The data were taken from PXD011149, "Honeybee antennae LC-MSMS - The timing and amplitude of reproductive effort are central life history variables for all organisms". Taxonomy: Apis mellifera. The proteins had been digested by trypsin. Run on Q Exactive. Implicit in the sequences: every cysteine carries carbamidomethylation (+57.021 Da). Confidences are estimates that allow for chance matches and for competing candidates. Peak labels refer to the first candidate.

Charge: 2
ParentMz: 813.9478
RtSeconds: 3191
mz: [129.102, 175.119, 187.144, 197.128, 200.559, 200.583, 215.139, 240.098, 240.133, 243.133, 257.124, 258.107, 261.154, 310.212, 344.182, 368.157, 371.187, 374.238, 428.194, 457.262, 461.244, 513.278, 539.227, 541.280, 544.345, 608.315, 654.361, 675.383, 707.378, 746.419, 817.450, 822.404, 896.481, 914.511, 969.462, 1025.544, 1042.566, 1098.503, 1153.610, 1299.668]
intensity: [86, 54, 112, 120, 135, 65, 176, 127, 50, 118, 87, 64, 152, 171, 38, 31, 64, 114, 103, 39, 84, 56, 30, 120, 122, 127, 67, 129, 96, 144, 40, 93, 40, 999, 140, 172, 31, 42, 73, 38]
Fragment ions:
261.15: y2
374.24: y3
544.35: y5
675.38: y6
746.42: y7
817.45: y8
914.51: y9
1042.57: y10
1299.67: y12
215.14: b2
457.26: b4
129.10: y1-H2O
1025.54: y10-NH3
513.28: y10-NH3++
197.13: b2-H2O
310.21: b3-H2O
187.14: a2
240.10: internal-EQ-H2O
240.13: internal-PAA
243.13: internal-LE
257.12: internal-QQ
258.11: internal-EQ
344.18: internal-TLE
428.19: internal-PAAMG
541.28: internal-PAAMGI
Candidate: LTLEQQPAAMGILNK 99%
Chemical formula: C71H123N19O22S
Calculated monoisotopic mass: 1625.8811 Da
Share of listed intensity explained: 75%
Bonds covered: 11 of 14
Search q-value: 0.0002
Observed mass: 1625.881 Da
Probably mixed in: EGDNDEFDVFAQSR, charge 2, m/z 814.84; its peaks: y1 175.12, y4 461.24, y5 608.32, y6 707.38, y7 822.40